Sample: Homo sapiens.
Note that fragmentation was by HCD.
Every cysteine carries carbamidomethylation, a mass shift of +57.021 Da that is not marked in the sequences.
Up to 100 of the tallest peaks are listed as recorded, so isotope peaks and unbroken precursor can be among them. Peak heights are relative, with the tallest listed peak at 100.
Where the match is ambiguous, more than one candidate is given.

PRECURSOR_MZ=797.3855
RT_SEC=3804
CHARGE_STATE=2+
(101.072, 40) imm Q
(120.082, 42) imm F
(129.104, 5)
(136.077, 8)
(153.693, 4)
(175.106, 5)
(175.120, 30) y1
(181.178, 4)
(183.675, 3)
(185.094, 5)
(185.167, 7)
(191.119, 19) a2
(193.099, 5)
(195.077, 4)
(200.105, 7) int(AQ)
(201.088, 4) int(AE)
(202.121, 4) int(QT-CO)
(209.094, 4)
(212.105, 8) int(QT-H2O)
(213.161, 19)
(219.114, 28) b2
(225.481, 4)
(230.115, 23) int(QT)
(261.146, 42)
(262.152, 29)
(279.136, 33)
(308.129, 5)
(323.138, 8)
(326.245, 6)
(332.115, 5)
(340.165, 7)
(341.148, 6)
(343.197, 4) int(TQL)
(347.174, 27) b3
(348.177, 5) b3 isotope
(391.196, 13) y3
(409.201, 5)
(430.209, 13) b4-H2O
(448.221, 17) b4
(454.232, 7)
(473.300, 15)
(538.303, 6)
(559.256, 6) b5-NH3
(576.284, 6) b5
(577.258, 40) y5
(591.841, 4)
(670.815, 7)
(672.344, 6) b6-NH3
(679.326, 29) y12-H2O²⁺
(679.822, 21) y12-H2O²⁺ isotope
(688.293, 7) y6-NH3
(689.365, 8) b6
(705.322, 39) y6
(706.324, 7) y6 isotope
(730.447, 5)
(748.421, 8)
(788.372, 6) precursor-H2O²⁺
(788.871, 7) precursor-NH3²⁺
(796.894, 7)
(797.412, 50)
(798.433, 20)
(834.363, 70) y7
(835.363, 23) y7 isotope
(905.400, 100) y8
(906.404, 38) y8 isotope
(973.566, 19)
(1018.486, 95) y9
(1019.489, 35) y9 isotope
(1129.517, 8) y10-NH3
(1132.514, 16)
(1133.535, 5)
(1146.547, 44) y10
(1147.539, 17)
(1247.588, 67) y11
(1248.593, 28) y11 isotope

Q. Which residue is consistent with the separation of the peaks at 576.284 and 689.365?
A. The observed gap, 113.081, agrees with the residue mass of leucine or isoleucine (L/I), 113.084.

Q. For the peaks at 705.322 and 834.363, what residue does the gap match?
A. The gap amounts to 129.041; the matching residue is glutamate (E) at residue mass 129.043.

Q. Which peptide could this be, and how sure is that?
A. FAQTQLAEQGEESR (almost certain, 99%)

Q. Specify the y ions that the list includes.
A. y1, y3, y5, y6, y7, y8, y9, y10 and y11.

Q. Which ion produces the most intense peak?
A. The ion y8 gives the peak at m/z 905.400; it corresponds to the last 8 residues (AEQGEESR), charge 1+.